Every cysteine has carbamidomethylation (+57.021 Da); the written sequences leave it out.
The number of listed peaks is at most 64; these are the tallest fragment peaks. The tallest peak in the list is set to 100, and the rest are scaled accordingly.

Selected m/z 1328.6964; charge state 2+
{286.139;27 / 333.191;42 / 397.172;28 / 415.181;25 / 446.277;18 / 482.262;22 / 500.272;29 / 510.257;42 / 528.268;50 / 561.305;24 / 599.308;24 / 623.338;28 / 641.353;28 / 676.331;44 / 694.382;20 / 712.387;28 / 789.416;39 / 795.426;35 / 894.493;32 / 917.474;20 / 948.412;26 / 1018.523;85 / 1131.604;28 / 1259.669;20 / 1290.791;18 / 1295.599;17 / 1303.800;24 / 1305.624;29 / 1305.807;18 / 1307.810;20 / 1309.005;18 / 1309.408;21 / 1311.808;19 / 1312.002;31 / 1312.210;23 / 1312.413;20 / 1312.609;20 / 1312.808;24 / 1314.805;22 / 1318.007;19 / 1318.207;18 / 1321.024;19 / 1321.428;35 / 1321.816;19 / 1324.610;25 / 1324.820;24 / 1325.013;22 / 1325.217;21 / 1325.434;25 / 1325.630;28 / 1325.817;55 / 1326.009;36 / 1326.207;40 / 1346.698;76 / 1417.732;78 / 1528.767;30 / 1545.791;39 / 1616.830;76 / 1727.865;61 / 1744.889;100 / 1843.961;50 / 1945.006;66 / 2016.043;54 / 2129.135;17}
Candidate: ELDGLLATVQAQASQITQIDDLWK
Confidence in the match: almost certain, 99%
Monoisotopic mass: 2655.3756 Da
Matched intensity: 63%
Bonds covered: 19 of 23
Taxon: Synechocystis sp.
Measured neutral mass: 2655.378 Da
Peak identities: 286.139 int. LDG, 333.191 y2, 397.172 b4-H2O, 415.181 b4, 446.277 y3, 500.272 a5, 510.257 b5-H2O, 528.268 b5, 561.305 y4, 623.338 b6-H2O, 641.353 b6, 676.331 y5, 694.382 b7-H2O, 712.387 b7, 789.416 y6, 795.426 b8-H2O, 894.493 b9-H2O, 917.474 y7, 1018.523 y8, 1131.604 y9, 1259.669 y10, 1346.698 y11, 1417.732 y12, 1528.767 y13-NH3, 1545.791 y13, 1616.830 y14, 1727.865 y15-NH3, 1744.889 y15, 1843.961 y16, 1945.006 y17, 2016.043 y18, 2129.135 y19

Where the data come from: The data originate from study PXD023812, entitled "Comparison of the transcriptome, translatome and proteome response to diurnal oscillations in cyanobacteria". The sample comes from Synechocystis sp. PCC 6803 substr. GT-I. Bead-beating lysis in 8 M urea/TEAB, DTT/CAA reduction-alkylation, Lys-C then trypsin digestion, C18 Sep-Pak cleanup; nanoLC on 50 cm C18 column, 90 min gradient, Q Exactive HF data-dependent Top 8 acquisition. The sample: strain: PCC 6803 substrain GT-I; material: cells; medium: BG-11; setting: turbidostat photobioreactor, artificial day-night light regime, 7% CO2. Protease for the digest: trypsin. Spectra were acquired by HCD fragmentation; the instrument was Q Exactive HF.